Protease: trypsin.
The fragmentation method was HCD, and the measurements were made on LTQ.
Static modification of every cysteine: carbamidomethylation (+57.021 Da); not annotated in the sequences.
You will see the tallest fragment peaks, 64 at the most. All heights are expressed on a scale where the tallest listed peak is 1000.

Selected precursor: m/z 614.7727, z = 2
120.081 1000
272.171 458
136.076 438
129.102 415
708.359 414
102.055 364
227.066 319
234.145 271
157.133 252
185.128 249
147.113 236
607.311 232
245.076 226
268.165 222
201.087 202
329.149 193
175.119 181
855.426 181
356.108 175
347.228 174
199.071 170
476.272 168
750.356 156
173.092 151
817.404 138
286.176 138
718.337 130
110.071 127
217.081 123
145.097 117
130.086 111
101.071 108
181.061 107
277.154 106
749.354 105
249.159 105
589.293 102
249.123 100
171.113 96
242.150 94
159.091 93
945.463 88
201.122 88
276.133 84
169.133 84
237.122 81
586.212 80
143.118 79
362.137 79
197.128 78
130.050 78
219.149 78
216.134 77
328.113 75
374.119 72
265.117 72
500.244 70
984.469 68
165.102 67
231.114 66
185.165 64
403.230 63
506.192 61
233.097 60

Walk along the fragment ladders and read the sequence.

Taking the precursor at m/z 614.7727 with its charge of 2+, we get a neutral mass of 1227.531 Da.

From the C-terminus, the y series, with water plus one proton (19.018) as its origin:
y1 147.113: +128.095 = K
y2 234.145: +87.032 = S
y3 347.228: +113.083 = L/I
y4 476.272: +129.044 = E
y5 607.311: +131.039 = M
y6 708.359: +101.048 = T
y7 855.426: +147.067 = F
y8 984.469: +129.043 = E
From the final y ion to the whole peptide (MH+): 244.07 = a gap that may be D + E, or M(+15.99) + P (this step gives no order)

b series, read from the N-terminus, starting from a proton (1.007):
b2 245.076: +244.069 = a gap that may be D + E, or M(+15.99) + P (this step gives no order)
b3 374.119: +129.043 = E

Reading, N- to C-terminus: <gap 244.069>EFTMELSK (unresolved stretches are given as masses). I and L are not distinguished.

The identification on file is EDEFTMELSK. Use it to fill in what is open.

Gap 244.069 -> ED (244.070)
The peptide's calculated mass is 1227.533 Da.

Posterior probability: 99%
Ions assigned: imm F 120.081; y1-H2O+ 129.102; y6+ 708.359; a1+ 102.055; b2-H2O+ 227.066; y2+ 234.145; y1+ 147.113; y5+ 607.311; b2+ 245.076; y7+ 855.426; b3-H2O+ 356.108; y3+ 347.228; y4+ 476.272; a2+ 217.081; y1-NH3+ 130.086; FT internal 249.123; LS internal 201.122; TME internal 362.137; y2-H2O+ 216.134; b3+ 374.119; y8+ 984.469; FT-H2O internal 231.114; TM internal 233.097